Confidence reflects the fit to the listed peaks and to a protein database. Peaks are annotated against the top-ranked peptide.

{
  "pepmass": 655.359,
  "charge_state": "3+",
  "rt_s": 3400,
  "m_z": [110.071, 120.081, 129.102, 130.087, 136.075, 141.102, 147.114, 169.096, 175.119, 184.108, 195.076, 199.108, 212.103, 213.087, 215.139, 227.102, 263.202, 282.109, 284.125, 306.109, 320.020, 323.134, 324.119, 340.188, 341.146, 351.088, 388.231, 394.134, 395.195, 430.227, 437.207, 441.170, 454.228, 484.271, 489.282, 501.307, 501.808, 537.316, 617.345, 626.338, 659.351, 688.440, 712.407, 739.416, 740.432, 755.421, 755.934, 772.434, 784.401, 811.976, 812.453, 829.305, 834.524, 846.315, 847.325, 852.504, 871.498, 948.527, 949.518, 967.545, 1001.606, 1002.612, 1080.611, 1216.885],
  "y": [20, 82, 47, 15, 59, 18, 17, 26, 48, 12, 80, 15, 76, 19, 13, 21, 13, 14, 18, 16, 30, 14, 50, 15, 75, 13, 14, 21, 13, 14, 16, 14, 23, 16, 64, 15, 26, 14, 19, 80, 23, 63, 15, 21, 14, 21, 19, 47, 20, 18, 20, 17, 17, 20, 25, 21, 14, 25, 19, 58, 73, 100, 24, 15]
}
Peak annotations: 110.071 -> imm H | 175.119 -> y1 | 184.108 -> a2 | 195.076 -> b2-NH3 | 199.108 -> internal PE-CO | 212.103 -> b2 | 227.102 -> internal PE | 323.134 -> b3-H2O | 324.119 -> b3-NH3 | 340.188 -> internal PEL | 341.146 -> b3 | 388.231 -> y4 | 430.227 -> internal LSTQ | 437.207 -> b4-NH3 | 454.228 -> b4 | 484.271 -> y9^2+ | 489.282 -> y5 | 626.338 -> y6 | 739.416 -> y7 | 755.421 -> y14^2+ | 811.976 -> y15^2+ | 852.504 -> y8 | 949.518 -> y9-H2O | 967.545 -> y9 | 1080.611 -> y10
What it could be:
1. NPELSTQLIDIIHTAAAR at M+1 [0.90]
Monoisotopic mass: 1962.0534 Da
From protein: Testis-expressed protein 10 (TEX10, Q9NXF1)
Observed mass: 1963.055 Da (M+1 peak)
Order not fixed by the main ion series: N1-P2, S5-L8

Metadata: Organism: Homo sapiens. For digestion, trypsin was used. Fragmentation method: HCD.